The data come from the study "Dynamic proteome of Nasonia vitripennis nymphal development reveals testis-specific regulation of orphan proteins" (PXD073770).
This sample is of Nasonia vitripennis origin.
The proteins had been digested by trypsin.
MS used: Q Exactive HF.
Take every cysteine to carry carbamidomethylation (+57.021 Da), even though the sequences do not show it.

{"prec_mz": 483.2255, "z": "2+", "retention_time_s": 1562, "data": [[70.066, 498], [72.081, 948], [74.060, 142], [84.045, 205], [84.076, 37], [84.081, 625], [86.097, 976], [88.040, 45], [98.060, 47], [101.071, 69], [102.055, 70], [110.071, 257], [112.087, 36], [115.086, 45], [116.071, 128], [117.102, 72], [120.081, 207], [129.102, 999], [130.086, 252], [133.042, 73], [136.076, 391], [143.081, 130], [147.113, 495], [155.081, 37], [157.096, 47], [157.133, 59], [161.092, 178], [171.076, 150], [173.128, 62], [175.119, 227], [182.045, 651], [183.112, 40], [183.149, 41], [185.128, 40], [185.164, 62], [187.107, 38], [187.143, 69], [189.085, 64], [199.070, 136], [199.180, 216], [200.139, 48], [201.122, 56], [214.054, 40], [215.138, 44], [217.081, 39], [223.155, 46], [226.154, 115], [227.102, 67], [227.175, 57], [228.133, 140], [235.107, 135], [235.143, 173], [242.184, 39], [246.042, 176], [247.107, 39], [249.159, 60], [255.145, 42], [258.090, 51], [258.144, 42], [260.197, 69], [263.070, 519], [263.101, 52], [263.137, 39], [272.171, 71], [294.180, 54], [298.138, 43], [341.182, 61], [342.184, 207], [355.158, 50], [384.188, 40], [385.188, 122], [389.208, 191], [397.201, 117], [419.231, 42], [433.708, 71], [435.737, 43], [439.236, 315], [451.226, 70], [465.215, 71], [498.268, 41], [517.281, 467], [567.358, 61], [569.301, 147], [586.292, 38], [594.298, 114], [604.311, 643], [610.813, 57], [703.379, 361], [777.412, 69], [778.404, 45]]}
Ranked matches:
1. DM[Oxidation]VSPCIK (prob. 99%)
Mods: oxidation on M2 | Formula: C39H68N10O14S2 | Precursor mass error: +0.7 ppm | Explained intensity: 50% | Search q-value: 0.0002 | Residues the ladder does not order: D1-M2, P5-C6
Ion assignments:
immonium P	70.066
immonium V	72.081
immonium K-NH3	84.081
immonium L/I	86.097
a1	88.040
y1-H2O	129.102
y1-NH3	130.086
immonium C(cam)	133.042
y1	147.113
b2-CH4SO	199.070
y2-H2O	242.184
y2	260.197
b2	263.070
b3-CH4SO	298.138
precursor-CH4SO++	451.226
y4	517.281
y5	604.311
y6	703.379